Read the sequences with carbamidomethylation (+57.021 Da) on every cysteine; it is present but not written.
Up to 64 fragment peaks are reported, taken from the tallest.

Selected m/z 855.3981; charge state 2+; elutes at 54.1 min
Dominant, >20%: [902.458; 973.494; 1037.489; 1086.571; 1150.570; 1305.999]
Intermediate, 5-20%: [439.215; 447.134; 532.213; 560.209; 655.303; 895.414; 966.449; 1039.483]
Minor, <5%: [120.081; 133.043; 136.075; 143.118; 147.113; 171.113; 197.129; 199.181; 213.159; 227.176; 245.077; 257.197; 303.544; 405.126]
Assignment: SDEDIIAATM(+15.99)TELER [90%]
PTMs: oxidation on M10
Elemental formula: C69H116N18O30S
Explained intensity: 80%
Bond coverage: 5 of 14
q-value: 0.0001
Protein's organism: Chlamydomonas reinhardtii
Measured neutral mass: 1708.782 Da
Residues the ladder does not order: S1-D4, T9-R15
Identified fragments:
447.13: b4
560.21: b5
895.41: y7
902.46: y8-64
966.45: y8
973.49: y9-64
1037.49: y9
1086.57: y10-64
1150.57: y10

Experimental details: Source species: Chlamydomonas reinhardtii. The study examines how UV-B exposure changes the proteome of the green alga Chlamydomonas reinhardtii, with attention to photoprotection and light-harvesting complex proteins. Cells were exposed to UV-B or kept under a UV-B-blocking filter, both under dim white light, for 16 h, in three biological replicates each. Recorded for this sample: material: cells, membrane-enriched pellet; treatment: control (UV-B blocked); time: 16 h; medium: High Salt Medium. Digestion of the proteins employed trypsin. The spectra were recorded on Q Exactive HF.